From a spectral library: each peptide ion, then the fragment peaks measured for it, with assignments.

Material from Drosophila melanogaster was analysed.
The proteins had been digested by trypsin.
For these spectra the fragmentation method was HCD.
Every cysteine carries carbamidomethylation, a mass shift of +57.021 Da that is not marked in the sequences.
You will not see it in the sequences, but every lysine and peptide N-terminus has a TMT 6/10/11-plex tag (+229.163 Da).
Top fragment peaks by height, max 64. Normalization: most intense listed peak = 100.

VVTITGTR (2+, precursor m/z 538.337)
106.121 5
112.087 10 imm. R-NH3
115.087 5
116.071 15
120.742 5
138.607 4
143.118 4
144.077 6
144.115 4
158.093 27 y1-NH3
159.077 12 int TG
171.113 4
171.149 4
172.110 7
173.150 4
175.119 57 y1
186.153 6
187.144 14 int TI-CO
188.160 15
197.129 4 int TI-H2O
201.124 13 int VT
212.719 8
212.725 10
215.139 9 int TI
230.170 100 tag ion
230.177 8
241.130 4
242.113 5 int TGT-H2O
259.140 13 y2-NH3
260.124 5 int TGT
276.167 4 y2
296.197 6
298.151 8
301.244 35 a1
316.162 18 y3-NH3
316.187 4 int TIT
329.238 41 b1
333.188 8 y3
371.229 4
373.209 4 int TITG
399.199 6
400.312 6 a2
417.209 17 y4-NH3
428.307 34 b2
434.236 8 y4
485.329 9
501.360 6 a3
511.344 19 b3-H2O
529.355 50 b3
547.320 4 y5
614.444 6 a4
624.428 7 b4-H2O
642.440 11 b4
648.367 9 y6
703.410 4
743.486 6 b5
747.435 15 y7
846.505 8
873.515 6
874.515 6
900.520 4
917.542 15
918.540 22
920.552 9
P(correct): 0.99

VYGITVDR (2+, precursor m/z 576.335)
106.120 5
112.087 12 imm. R-NH3
113.071 4
115.087 6
116.071 14
120.081 15
120.741 5
136.076 19 imm. Y
138.606 6
143.118 29
144.115 4
157.109 5 y1-H2O
158.093 26 y1-NH3
160.750 4
169.134 15
172.108 8
173.129 8
175.119 100 y1
176.160 6
188.160 14
197.129 17
201.123 5
211.747 9
211.757 8
211.763 19
211.769 6
215.114 7
217.134 21
221.092 7
230.170 96 tag ion
230.176 7
232.141 6
245.129 16
251.088 5
254.150 9 int GIT-H2O
255.109 4
256.202 6
271.176 5
272.161 8 int GIT
273.120 22 y2-NH3
301.244 23 a1
301.982 5
316.151 4 int TVD
320.160 4
329.238 22 b1
334.176 6 int YGI
345.200 6
376.276 7
389.215 4 y3
402.222 6
411.235 6
412.238 8
417.213 7
429.265 7
490.262 4 y4
492.302 10 b2
549.324 36 b3
558.323 7
559.307 6
634.413 10 a4
662.408 11 b4
823.431 9 y7
993.539 5
994.536 10
P(correct): 0.99